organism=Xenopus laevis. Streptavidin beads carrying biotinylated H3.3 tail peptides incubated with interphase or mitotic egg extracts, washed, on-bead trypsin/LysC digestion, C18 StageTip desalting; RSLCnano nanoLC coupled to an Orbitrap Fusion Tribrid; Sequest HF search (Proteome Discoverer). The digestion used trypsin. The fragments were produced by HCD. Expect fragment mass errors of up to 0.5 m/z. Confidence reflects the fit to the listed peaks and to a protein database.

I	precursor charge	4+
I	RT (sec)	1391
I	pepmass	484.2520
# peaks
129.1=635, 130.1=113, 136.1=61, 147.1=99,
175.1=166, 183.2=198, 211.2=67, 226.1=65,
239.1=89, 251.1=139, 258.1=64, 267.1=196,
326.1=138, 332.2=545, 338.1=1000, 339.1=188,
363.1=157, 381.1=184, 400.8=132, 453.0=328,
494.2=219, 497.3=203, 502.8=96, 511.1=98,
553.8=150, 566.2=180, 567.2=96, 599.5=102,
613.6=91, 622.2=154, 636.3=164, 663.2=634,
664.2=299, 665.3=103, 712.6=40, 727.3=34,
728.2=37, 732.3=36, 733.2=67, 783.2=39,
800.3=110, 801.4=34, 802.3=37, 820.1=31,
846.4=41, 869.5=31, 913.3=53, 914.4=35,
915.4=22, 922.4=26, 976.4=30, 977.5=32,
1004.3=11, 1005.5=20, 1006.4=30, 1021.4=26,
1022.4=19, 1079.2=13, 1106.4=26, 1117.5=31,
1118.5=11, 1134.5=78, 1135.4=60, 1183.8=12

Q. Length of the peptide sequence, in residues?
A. Its length is 16 residues.

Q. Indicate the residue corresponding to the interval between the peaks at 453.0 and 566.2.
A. The gap comes to 113.2. The residue that fits is leucine or isoleucine (L/I), residue mass 113.1.

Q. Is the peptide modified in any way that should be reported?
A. No modifications to list.

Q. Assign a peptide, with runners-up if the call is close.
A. HENLKENGVLHPIDYR (99%)

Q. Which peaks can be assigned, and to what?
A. Imm-Y (136.1), y1 (175.1), a2 (239.1), b2 (267.1), y5++ (332.2), y2 (338.1), b3-H2O (363.1), b3 (381.1), y6++ (400.8), y3 (453.0), b4 (494.2), b9++ (511.1), y4 (566.2), y15+++ (599.5), b5 (622.2), b11++ (636.3), y5 (663.2), y5 iso1 (664.2), b13-H2O++ (732.3), y6 (800.3), y6 iso1 (801.4), y7 (913.3), y7 iso1 (914.4), b8 (922.4), b9 (1021.4), b9 iso1 (1022.4), b10-NH3 (1117.5), b10-NH3 iso1 (1118.5), b10 (1134.5), b10 iso1 (1135.4)

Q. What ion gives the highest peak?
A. It is y2 at m/z 338.1: the last 2 residues (YR), charge 1+.

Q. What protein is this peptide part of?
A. Enoyl reductase (ER) domain-containing protein (XELAEV_18043844mg, A0A974BXQ3), residues 250 to 265 (other genes whose proteins hold it: 1).

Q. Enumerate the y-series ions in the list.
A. y1, y2, y3, y4, y5, y6, y7 and y15.